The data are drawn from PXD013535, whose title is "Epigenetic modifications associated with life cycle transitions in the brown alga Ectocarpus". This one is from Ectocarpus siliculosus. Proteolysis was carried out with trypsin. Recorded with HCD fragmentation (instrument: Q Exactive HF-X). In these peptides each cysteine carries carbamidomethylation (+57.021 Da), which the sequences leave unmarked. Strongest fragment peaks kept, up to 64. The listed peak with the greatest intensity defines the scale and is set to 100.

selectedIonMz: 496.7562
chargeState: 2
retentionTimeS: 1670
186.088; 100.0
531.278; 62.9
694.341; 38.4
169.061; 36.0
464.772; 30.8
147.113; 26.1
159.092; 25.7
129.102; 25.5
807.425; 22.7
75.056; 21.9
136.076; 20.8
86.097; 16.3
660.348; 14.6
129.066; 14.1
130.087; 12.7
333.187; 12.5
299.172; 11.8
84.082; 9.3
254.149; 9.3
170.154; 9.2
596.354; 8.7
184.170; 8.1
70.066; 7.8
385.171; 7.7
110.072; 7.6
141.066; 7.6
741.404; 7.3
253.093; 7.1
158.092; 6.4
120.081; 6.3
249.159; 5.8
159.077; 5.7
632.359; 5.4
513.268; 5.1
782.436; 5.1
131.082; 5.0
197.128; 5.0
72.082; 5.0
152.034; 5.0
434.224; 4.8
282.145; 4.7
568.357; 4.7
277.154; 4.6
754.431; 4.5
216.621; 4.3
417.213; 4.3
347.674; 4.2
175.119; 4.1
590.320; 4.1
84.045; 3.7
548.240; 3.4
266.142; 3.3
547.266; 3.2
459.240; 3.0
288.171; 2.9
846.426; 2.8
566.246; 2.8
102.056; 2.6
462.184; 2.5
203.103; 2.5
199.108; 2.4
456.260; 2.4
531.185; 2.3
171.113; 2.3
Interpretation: GQIYPTGEK
Confidence: 0.99
Other candidates: -
Modifications: none | Elemental formula: C44H69N11O15 | Calculated monoisotopic mass: 991.4975 Da | Error: +0.4 ppm | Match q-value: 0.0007 | From protein: Cytochrome f (petA, D1J7B1) | Location: 188-196 | Observed mass: 991.498 Da
Fragment assignments: 70.066: imm P, 84.045: imm E-H2O, 84.082: imm K-NH3, 86.097: imm L/I, 102.056: imm E, 129.102: y1-H2O, 130.087: y1-NH3, 131.082: int TG-CO, 136.076: imm Y, 141.066: int TG-H2O, 147.113: y1, 158.092: a2, 159.077: int TG, 169.061: b2-NH3, 171.113: int PT-CO, 186.088: b2, 199.108: int PT, 249.159: int IY-CO, 266.142: y5^2, 277.154: int IY, 282.145: b3-NH3, 299.172: b3, 347.674: y6^2, 385.171: int PTGE, 434.224: y4, 459.240: y8-H2O^2, 513.268: y5-H2O, 531.278: y5, 694.341: y6, 807.425: y7